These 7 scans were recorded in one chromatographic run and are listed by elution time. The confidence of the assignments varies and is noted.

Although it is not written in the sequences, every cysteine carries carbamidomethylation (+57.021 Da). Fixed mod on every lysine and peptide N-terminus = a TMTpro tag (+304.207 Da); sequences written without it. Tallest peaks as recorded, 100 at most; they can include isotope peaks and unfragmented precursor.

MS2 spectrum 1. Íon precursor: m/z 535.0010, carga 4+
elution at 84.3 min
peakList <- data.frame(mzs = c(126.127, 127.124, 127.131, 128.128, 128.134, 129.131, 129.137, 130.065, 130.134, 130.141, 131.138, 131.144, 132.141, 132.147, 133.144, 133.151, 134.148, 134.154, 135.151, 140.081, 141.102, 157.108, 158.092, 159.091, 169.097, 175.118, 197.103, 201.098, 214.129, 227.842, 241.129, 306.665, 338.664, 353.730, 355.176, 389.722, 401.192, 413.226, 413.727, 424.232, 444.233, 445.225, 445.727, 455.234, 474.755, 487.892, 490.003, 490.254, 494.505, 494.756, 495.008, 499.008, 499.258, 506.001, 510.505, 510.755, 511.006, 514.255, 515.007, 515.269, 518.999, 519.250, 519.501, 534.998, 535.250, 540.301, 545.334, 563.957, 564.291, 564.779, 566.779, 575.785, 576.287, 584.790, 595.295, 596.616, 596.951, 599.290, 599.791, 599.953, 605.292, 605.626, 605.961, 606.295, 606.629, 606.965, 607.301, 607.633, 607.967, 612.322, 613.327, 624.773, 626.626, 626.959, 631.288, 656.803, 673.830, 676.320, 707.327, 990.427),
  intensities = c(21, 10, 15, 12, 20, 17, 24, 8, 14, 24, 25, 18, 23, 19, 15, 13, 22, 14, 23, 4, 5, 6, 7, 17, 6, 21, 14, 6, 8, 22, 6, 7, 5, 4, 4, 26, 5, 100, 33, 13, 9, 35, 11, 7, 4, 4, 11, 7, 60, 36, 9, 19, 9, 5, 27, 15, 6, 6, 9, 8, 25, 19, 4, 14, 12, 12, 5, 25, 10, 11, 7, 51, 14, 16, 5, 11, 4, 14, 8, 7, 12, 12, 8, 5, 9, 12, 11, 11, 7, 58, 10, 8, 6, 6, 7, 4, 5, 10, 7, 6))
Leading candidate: TRTDS[Phospho]TSDGRPAWM[Oxidation]R
Reliability: 90%
Other possibilities: none found
Assignments:
  175.12 y1
  676.32 y5
  338.66 y5^2
  445.23 y7^2
  389.72 b4^2
  624.77 b8^2
  487.89 b10^3
  157.11 y1-H2O
  158.09 y1-NH3
  444.23 y3-CH4SO
  515.27 y4-CH4SO
  612.32 y5-CH4SO
  306.67 y5-CH4SO^2
  413.23 y7-CH4SO^2
  631.29 y11-H3PO4^2
  545.33 b2-NH3
  424.23 b5-H3PO4^2
  474.76 b6-H3PO4^2
  575.79 b8-H3PO4^2
  510.51 p-H3PO4^4
  519.00 p-CH4SO^4
  535.00 p^4
  355.18 internal PAW
  159.09 immonium W
  126.13 tag reporter
  127.12 tag reporter
  127.13 tag reporter
  128.13 tag reporter
  128.13 tag reporter
  129.13 tag reporter
  129.14 tag reporter
  130.13 tag reporter
  130.14 tag reporter
  131.14 tag reporter
  131.14 tag reporter
  132.14 tag reporter
  132.15 tag reporter
  133.14 tag reporter
  133.15 tag reporter
  134.15 tag reporter
  134.15 tag reporter
  135.15 tag reporter
  413.73 y7-CH4SO^2 iso1
  445.73 y7^2 iso1
  510.76 p-H3PO4^4 iso1
  511.01 p-H3PO4^4 iso2
  519.25 p-CH4SO^4 iso1
  519.50 p-CH4SO^4 iso2
  535.25 p^4 iso1
  576.29 b8-H3PO4^2 iso1
  613.33 y5-CH4SO iso1

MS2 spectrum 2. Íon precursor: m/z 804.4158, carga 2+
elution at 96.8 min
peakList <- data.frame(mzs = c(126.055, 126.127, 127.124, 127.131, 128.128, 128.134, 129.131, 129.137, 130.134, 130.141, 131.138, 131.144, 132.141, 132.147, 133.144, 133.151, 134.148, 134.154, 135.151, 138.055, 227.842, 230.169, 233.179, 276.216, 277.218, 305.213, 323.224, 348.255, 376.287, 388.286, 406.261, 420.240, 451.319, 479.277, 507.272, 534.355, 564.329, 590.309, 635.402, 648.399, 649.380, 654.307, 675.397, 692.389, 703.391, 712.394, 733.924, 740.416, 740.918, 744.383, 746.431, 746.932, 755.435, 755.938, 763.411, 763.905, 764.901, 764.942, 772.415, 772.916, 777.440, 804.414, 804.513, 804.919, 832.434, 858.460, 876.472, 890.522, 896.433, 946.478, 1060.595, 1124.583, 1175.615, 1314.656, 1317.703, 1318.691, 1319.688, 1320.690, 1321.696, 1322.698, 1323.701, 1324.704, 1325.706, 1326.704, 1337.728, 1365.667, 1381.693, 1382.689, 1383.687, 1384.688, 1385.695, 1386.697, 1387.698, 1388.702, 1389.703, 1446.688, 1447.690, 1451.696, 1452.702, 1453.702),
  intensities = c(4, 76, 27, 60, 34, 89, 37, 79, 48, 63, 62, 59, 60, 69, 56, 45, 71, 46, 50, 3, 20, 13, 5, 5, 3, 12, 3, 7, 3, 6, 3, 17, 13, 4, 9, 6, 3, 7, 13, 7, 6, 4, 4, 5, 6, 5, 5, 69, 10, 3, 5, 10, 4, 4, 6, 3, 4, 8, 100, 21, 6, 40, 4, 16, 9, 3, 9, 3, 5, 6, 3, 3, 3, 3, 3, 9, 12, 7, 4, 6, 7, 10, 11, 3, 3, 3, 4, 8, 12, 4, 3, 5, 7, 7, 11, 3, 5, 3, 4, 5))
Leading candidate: DSM[Oxidation]IENM[Oxidation]K
Reliability: 90%
Other possibilities: none found
Assignments:
  451.32 y1
  712.39 y3
  420.24 b1
  507.27 b2
  654.31 b3
  896.43 b5
  534.36 y2-CH4SO
  648.40 y3-CH4SO
  777.44 y4-CH4SO
  890.52 y5-CH4SO
  1124.58 y7-CH4SO
  590.31 b3-CH4SO
  703.39 b4-CH4SO
  832.43 b5-CH4SO
  946.48 b6-CH4SO
  479.28 a2
  772.42 p-CH4SO^2
  804.41 p^2
  305.21 cleaved tag
  126.13 tag reporter
  127.12 tag reporter
  127.13 tag reporter
  128.13 tag reporter
  128.13 tag reporter
  129.13 tag reporter
  129.14 tag reporter
  130.13 tag reporter
  130.14 tag reporter
  131.14 tag reporter
  131.14 tag reporter
  132.14 tag reporter
  132.15 tag reporter
  133.14 tag reporter
  133.15 tag reporter
  134.15 tag reporter
  134.15 tag reporter
  135.15 tag reporter
  772.92 p-CH4SO^2 iso1
  804.92 p^2 iso1

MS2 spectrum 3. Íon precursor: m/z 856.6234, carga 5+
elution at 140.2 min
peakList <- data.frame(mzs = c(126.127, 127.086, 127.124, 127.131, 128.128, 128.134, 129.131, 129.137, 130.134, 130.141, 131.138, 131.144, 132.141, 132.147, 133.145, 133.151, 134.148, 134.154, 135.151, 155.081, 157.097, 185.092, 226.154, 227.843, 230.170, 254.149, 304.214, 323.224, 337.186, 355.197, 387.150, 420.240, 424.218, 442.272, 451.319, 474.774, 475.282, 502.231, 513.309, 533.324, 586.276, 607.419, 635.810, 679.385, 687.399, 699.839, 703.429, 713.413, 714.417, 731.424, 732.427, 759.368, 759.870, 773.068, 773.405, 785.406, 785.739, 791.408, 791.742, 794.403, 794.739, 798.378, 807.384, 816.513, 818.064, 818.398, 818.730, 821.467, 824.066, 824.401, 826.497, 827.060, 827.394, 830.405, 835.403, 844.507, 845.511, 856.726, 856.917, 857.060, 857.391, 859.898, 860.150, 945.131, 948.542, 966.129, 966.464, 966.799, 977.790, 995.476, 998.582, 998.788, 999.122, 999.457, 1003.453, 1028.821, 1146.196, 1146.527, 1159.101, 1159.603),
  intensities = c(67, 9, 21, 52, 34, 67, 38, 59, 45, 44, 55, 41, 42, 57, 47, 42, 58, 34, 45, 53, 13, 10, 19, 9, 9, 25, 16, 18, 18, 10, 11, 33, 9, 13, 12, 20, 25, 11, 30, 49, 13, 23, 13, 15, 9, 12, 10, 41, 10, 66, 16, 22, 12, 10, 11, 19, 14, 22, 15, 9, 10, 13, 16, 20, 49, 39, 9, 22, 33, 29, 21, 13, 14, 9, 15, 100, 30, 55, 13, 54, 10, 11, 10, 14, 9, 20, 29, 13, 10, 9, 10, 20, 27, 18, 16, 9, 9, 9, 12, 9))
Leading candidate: DLPTIPGVTSPSSDEPPM[Oxidation]EASQSHLRNS[Phospho]PEDKR
Reliability: 40%
Other possibilities: DLPTIPGVTS[Phospho]PSSDEPPM[Oxidation]EASQSHLRNSPEDKR (prob. 15%); DLPTIPGVTSPSSDEPPM[Oxidation]EASQS[Phospho]HLRNSPEDKR (prob. 10%); DLPTIPGVTSPSSDEPPM[Oxidation]EAS[Phospho]QSHLRNSPEDKR (prob. 10%)
Localization is not certain.
Assignments, assuming the first:
  607.42 y2
  304.21 y2^2
  948.54 y5
  474.77 y5^2
  827.06 y18^3
  998.79 y23^3
  420.24 b1
  533.32 b2
  731.42 b4
  844.51 b5
  998.58 b7
  713.41 b4-H2O
  826.50 b5-H2O
  703.43 a4
  816.51 a5
  254.15 internal PGV
  355.20 internal PGVT
  387.15 internal PSSD
  126.13 tag reporter
  127.12 tag reporter
  127.13 tag reporter
  128.13 tag reporter
  128.13 tag reporter
  129.13 tag reporter
  129.14 tag reporter
  130.13 tag reporter
  130.14 tag reporter
  131.14 tag reporter
  131.14 tag reporter
  132.14 tag reporter
  132.15 tag reporter
  133.15 tag reporter
  133.15 tag reporter
  134.15 tag reporter
  134.15 tag reporter
  135.15 tag reporter
  714.42 b4-H2O iso1
  732.43 b4 iso1
  827.39 y18^3 iso1
  845.51 b5 iso1
  999.12 y23^3 iso1
  999.46 y23^3 iso2

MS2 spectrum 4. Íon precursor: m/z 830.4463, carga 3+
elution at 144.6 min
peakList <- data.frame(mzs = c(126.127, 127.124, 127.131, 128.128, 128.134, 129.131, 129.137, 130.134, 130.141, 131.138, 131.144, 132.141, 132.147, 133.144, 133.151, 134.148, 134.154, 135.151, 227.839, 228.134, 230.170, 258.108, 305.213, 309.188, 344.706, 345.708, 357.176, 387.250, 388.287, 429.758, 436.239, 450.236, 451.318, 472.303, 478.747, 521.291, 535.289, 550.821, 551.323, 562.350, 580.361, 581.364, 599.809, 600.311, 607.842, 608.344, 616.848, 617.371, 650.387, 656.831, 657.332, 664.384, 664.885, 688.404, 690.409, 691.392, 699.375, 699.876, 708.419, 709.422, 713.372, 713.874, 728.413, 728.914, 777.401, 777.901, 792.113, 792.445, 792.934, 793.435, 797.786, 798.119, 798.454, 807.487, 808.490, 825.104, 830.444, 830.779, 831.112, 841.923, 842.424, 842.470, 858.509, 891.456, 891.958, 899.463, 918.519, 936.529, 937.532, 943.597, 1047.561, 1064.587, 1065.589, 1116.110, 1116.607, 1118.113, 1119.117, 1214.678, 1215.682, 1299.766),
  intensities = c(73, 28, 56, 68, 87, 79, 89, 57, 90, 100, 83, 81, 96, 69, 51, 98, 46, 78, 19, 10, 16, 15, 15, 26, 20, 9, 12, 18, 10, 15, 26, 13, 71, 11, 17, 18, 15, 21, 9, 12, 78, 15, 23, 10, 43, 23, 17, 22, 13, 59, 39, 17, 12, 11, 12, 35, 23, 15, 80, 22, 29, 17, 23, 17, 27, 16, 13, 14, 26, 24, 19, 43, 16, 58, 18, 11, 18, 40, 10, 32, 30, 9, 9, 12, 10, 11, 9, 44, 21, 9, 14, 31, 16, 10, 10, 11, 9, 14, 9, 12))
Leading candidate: RSS[Phospho]AIGIENIQEVQEK
Reliability: 70%
Other possibilities: RS[Phospho]SAIGIENIQEVQEK (prob. 30%)
Localization is not certain.
Assignments, assuming the first:
  451.32 y1
  580.36 y2
  708.42 y3
  807.49 y4
  936.53 y5
  1064.59 y6
  899.46 b5
  450.24 b5^2
  478.75 b6^2
  535.29 b7^2
  599.81 b8^2
  656.83 b9^2
  713.37 b10^2
  777.40 b11^2
  841.92 b12^2
  891.46 b13^2
  562.35 y2-H2O
  690.41 y3-H2O
  691.39 y3-NH3
  918.52 y5-H2O
  1047.56 y6-NH3
  617.37 b3-H3PO4
  309.19 b3-H3PO4^2
  688.40 b4-H3PO4
  344.71 b4-H3PO4^2
  858.51 b6-H3PO4
  429.76 b6-H3PO4^2
  550.82 b8-H3PO4^2
  1214.68 b9-H3PO4
  607.84 b9-H3PO4^2
  664.38 b10-H3PO4^2
  728.41 b11-H3PO4^2
  792.93 b12-H3PO4^2
  842.47 b13-H3PO4^2
  797.79 p-H3PO4^3
  830.44 p^3
  228.13 internal NI
  258.11 internal QE
  357.18 internal IEN
  305.21 cleaved tag
  126.13 tag reporter
  127.12 tag reporter
  127.13 tag reporter
  128.13 tag reporter
  128.13 tag reporter
  129.13 tag reporter
  129.14 tag reporter
  130.13 tag reporter
  130.14 tag reporter
  131.14 tag reporter
  131.14 tag reporter
  132.14 tag reporter
  132.15 tag reporter
  133.14 tag reporter
  133.15 tag reporter
  134.15 tag reporter
  134.15 tag reporter
  135.15 tag reporter
  551.32 b8-H3PO4^2 iso1
  581.36 y2 iso1
  600.31 b8^2 iso1
  608.34 b9-H3PO4^2 iso1
  657.33 b9^2 iso1
  664.89 b10-H3PO4^2 iso1
  709.42 y3 iso1
  713.87 b10^2 iso1
  728.91 b11-H3PO4^2 iso1
  777.90 b11^2 iso1
  793.44 b12-H3PO4^2 iso1
  798.12 p-H3PO4^3 iso1
  798.45 p-H3PO4^3 iso2
  808.49 y4 iso1
  830.78 p^3 iso1
  831.11 p^3 iso2
  842.42 b12^2 iso1
  891.96 b13^2 iso1
  937.53 y5 iso1
  1065.59 y6 iso1
  1215.68 b9-H3PO4 iso1

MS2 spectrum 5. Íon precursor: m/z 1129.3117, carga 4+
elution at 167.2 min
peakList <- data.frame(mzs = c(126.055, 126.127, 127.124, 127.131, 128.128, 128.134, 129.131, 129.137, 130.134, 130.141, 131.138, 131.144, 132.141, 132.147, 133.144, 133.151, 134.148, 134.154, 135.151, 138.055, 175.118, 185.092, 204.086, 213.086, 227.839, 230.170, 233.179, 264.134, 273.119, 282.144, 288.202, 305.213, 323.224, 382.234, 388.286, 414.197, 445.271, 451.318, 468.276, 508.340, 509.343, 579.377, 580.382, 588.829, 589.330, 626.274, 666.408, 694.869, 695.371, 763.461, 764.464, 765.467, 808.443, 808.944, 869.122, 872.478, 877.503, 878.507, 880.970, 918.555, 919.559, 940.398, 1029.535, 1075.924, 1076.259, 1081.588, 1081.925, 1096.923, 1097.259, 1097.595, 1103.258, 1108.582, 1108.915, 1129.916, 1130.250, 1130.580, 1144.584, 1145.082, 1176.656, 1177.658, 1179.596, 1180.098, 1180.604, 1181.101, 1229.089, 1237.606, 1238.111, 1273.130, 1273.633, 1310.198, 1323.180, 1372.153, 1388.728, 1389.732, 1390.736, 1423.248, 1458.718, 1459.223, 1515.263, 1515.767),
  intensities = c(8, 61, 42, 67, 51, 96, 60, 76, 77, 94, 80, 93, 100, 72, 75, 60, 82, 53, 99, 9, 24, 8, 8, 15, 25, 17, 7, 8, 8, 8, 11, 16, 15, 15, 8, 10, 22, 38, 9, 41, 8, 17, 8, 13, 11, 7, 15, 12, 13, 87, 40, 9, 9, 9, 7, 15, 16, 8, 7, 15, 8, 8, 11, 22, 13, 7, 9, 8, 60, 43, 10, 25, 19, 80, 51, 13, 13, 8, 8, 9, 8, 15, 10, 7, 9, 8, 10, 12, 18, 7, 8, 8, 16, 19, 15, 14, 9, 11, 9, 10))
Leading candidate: YTLENKEEGSLS[Phospho]DTEADAVSGQLPDPTTNPSAGK
Reliability: 45%
Other possibilities: YTLENKEEGS[Phospho]LSDTEADAVSGQLPDPTTNPSAGK (prob. 30%); YTLENKEEGSLSDT[Phospho]EADAVSGQLPDPTTNPSAGK (prob. 20%)
Localization is not certain.
Assignments, assuming the first:
  451.32 y1
  508.34 y2
  579.38 y3
  666.41 y4
  763.46 y5
  382.23 y5^2
  877.50 y6
  1176.66 y9
  588.83 y9^2
  1388.73 y11
  694.87 y11^2
  468.28 b1
  808.44 b8^2
  1179.60 b16-H3PO4^2
  273.12 internal SGQ
  414.20 internal PTTN
  626.27 internal PDPTTN
  305.21 cleaved tag
  126.13 tag reporter
  127.12 tag reporter
  127.13 tag reporter
  128.13 tag reporter
  128.13 tag reporter
  129.13 tag reporter
  129.14 tag reporter
  130.13 tag reporter
  130.14 tag reporter
  131.14 tag reporter
  131.14 tag reporter
  132.14 tag reporter
  132.15 tag reporter
  133.14 tag reporter
  133.15 tag reporter
  134.15 tag reporter
  134.15 tag reporter
  135.15 tag reporter
  509.34 y2 iso1
  580.38 y3 iso1
  589.33 y9^2 iso1
  695.37 y11^2 iso1
  764.46 y5 iso1
  765.47 y5 iso2
  808.94 b8^2 iso1
  878.51 y6 iso1
  1177.66 y9 iso1
  1180.10 b16-H3PO4^2 iso1
  1180.60 b16-H3PO4^2 iso2
  1181.10 b16-H3PO4^2 iso3
  1389.73 y11 iso1
  1390.74 y11 iso2

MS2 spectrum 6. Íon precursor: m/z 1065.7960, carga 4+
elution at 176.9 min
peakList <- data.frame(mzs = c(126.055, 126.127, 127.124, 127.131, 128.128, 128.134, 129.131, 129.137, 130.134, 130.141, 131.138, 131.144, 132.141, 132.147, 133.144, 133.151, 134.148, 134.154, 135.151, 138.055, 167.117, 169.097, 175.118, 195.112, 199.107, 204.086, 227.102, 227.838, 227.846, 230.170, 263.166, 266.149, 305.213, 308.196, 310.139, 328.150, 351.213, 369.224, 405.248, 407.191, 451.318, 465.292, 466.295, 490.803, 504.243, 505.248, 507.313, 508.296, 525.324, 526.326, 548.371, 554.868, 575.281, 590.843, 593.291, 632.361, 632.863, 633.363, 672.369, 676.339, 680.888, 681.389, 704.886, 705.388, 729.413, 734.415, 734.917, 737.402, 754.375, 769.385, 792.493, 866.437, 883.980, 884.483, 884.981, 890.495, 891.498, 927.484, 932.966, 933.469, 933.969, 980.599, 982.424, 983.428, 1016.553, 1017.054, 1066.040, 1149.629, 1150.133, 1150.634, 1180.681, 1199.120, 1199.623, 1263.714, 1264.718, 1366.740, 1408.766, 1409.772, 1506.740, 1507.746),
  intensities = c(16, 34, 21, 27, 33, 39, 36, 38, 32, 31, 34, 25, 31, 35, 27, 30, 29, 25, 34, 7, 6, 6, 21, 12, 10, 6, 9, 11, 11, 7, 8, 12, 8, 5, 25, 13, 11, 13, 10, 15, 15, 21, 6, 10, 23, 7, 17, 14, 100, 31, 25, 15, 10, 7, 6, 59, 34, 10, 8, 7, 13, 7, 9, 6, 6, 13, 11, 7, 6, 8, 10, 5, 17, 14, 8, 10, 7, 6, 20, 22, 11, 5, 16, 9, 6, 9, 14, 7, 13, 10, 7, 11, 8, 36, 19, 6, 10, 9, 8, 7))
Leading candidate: KQDAET[Phospho]PPPPDPPAPETLLAPPPLPST[Phospho]PDPPRR
Reliability: 45%
Other possibilities: KQDAET[Phospho]PPPPDPPAPETLLAPPPLPS[Phospho]TPDPPRR (prob. 40%)
Localization is not certain.
Assignments, assuming the first:
  175.12 y1
  525.32 y4
  263.17 y4^2
  737.40 y6
  1506.74 y13
  980.60 b3
  490.80 b3^2
  1180.68 b5
  590.84 b5^2
  932.97 b11^2
  507.31 y4-H2O
  508.30 y4-NH3
  1408.77 y13-H3PO4
  704.89 y13-H3PO4^2
  1017.05 y19-H3PO4^2
  1149.63 y22-H3PO4^2
  1263.71 b6-H3PO4
  632.36 b6-H3PO4^2
  680.89 b7-H3PO4^2
  729.41 b8-H3PO4^2
  883.98 b11-H3PO4^2
  1016.55 b14-H3PO4^2
  167.12 internal PP-CO
  169.10 internal PA
  195.11 internal PP
  199.11 internal PE-CO
  227.10 internal PE
  266.15 internal PPA
  308.20 internal PPL
  310.14 internal PPD
  328.15 internal PET
  351.21 internal PPR
  405.25 internal PPPL
  407.19 internal PPPD
  504.24 internal PPPPD
  575.28 internal PPDPPA
  593.29 internal PPAPET
  305.21 cleaved tag
  126.13 tag reporter
  127.12 tag reporter
  127.13 tag reporter
  128.13 tag reporter
  128.13 tag reporter
  129.13 tag reporter
  129.14 tag reporter
  130.13 tag reporter
  130.14 tag reporter
  131.14 tag reporter
  131.14 tag reporter
  132.14 tag reporter
  132.15 tag reporter
  133.14 tag reporter
  133.15 tag reporter
  134.15 tag reporter
  134.15 tag reporter
  135.15 tag reporter
  505.25 internal PPPPD iso1
  526.33 y4 iso1
  632.86 b6-H3PO4^2 iso1
  633.36 b6-H3PO4^2 iso2
  681.39 b7-H3PO4^2 iso1
  705.39 y13-H3PO4^2 iso1
  884.48 b11-H3PO4^2 iso1
  884.98 b11-H3PO4^2 iso2
  933.47 b11^2 iso1
  933.97 b11^2 iso2
  1150.13 y22-H3PO4^2 iso1
  1150.63 y22-H3PO4^2 iso2
  1264.72 b6-H3PO4 iso1
  1409.77 y13-H3PO4 iso1
  1507.75 y13 iso1

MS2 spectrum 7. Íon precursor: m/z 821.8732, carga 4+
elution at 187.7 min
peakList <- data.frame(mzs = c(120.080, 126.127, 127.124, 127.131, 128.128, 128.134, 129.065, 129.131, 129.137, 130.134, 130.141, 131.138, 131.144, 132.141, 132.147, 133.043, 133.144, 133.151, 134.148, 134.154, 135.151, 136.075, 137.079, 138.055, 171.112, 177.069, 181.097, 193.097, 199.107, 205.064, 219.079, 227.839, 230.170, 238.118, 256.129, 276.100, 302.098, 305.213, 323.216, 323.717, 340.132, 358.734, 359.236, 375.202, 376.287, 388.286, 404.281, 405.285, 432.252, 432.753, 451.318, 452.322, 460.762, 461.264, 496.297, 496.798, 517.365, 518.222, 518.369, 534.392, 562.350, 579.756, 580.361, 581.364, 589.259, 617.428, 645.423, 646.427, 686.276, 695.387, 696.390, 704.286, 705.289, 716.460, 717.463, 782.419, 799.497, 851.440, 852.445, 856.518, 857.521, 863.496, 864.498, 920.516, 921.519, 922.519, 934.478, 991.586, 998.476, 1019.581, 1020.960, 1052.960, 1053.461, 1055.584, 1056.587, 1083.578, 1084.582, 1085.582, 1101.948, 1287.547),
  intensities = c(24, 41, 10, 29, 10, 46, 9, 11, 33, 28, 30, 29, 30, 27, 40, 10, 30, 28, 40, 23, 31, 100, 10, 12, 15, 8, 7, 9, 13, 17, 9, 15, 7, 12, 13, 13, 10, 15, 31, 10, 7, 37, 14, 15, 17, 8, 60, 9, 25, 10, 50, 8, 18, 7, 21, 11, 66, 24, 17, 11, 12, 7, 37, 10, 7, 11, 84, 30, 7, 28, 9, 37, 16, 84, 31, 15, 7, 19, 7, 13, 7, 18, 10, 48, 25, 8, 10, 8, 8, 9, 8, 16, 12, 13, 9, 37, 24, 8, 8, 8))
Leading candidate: VLQAM[Oxidation]GYPTGFDADIECM[Oxidation]S[Phospho]SDEK
Reliability: 98%
Other possibilities: none found
Assignments:
  451.32 y1
  580.36 y2
  695.39 y3
  782.42 y4
  404.28 b1
  517.37 b2
  645.42 b3
  716.46 b4
  863.50 b5
  920.52 b6
  1083.58 b7
  562.35 y2-H2O
  851.44 y5-H3PO4
  998.48 y6-H3PO4
  579.76 y7-H3PO4^2
  1287.55 y8-H3PO4
  799.50 b5-CH4SO
  856.52 b6-CH4SO
  1019.58 b7-CH4SO
  376.29 a1
  617.43 a3
  1055.58 a7
  171.11 internal PT-CO
  177.07 internal M[Oxidation]G-CO
  181.10 internal PT-H2O
  199.11 internal PT
  205.06 internal M[Oxidation]G
  219.08 internal AM[Oxidation]
  238.12 internal PTG-H2O
  256.13 internal PTG
  276.10 internal AM[Oxidation]G
  302.10 internal DAD
  518.22 internal PTGFD
  589.26 internal PTGFDA
  120.08 immonium F
  133.04 immonium C(cam)
  136.08 immonium Y
  305.21 cleaved tag
  126.13 tag reporter
  127.12 tag reporter
  127.13 tag reporter
  128.13 tag reporter
  128.13 tag reporter
  129.13 tag reporter
  129.14 tag reporter
  130.13 tag reporter
  130.14 tag reporter
  131.14 tag reporter
  131.14 tag reporter
  132.14 tag reporter
  132.15 tag reporter
  133.14 tag reporter
  133.15 tag reporter
  134.15 tag reporter
  134.15 tag reporter
  135.15 tag reporter
  137.08 immonium Y iso1
  405.29 b1 iso1
  452.32 y1 iso1
  518.37 b2 iso1
  581.36 y2 iso1
  646.43 b3 iso1
  696.39 y3 iso1
  717.46 b4 iso1
  852.45 y5-H3PO4 iso1
  857.52 b6-CH4SO iso1
  864.50 b5 iso1
  921.52 b6 iso1
  922.52 b6 iso2
  1056.59 a7 iso1
  1084.58 b7 iso1
  1085.58 b7 iso2

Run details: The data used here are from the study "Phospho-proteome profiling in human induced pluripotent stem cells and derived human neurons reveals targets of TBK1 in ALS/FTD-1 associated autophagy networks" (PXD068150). organism=Homo sapiens. Sample details: method: TMTpro 18-plex, Orbitrap HCD MS2. The sample was digested using trypsin. The peptide ions were fragmented by HCD.